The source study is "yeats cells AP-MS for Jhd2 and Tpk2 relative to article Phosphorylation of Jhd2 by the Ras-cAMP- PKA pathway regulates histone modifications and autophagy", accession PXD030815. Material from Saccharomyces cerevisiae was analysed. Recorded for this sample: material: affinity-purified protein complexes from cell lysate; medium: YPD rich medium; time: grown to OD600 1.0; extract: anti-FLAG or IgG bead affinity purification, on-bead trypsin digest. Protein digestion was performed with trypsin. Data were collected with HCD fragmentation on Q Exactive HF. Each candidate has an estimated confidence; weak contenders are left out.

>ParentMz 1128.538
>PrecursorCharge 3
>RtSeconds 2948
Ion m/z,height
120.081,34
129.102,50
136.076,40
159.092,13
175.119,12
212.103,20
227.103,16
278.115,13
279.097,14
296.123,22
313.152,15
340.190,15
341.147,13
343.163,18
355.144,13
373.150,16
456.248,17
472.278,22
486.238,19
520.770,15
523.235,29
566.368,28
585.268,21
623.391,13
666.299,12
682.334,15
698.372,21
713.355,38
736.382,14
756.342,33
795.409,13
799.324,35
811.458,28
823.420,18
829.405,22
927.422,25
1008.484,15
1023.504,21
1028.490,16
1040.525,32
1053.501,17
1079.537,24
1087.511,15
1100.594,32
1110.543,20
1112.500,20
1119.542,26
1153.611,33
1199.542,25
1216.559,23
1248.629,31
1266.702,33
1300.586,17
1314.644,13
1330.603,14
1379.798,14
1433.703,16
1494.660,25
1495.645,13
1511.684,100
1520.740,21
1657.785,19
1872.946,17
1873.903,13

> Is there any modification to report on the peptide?
Yes. What should be reported: carbamidomethylation on C14.

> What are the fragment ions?
| m/z | ion |
|---|---|
| 296.123 | y2 |
| 799.324 | y6 |
| 927.422 | y7 |
| 1112.500 | y9 |
| 1199.542 | y10 |
| 1300.586 | y11 |
| 1511.684 | y13 |
| 756.342 | y13²⁺ |
| 456.248 | b4 |
| 698.372 | b6 |
| 811.458 | b7 |
| 1040.525 | b9 |
| 520.770 | b9²⁺ |
| 1153.611 | b10 |
| 1266.702 | b11 |
| 1379.798 | b12 |
| 1872.946 | b16 |
| 278.115 | y2-H2O |
| 279.097 | y2-NH3 |
| 1494.660 | y13-NH3 |
| 1023.504 | b9-NH3 |
| 212.103 | internal-PN |
| 227.103 | internal-PE |
| 313.152 | internal-PNT |
| 340.190 | internal-PEL |
| 341.147 | internal-PNE |
| 343.163 | internal-IND |
| 585.268 | internal-PNTSGQ |
| 120.081 | imm(F) |
| 136.076 | imm(Y) |

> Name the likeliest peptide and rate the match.
TEKPELINDILLEC[+57.0215]GFPNTSGQKPNEYNY (firm)

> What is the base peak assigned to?
That peak, m/z 1511.684, is y13: the last 13 residues (PNTSGQKPNEYNY), charge 1+.

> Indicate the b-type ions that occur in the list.
b4, b6, b7, b9, b10, b11, b12 and b16.

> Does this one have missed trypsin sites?
Missed sites: 0.

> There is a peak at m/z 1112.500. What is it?
At m/z 1112.500: y9, corresponding to the last 9 residues (GQKPNEYNY), charge 1+.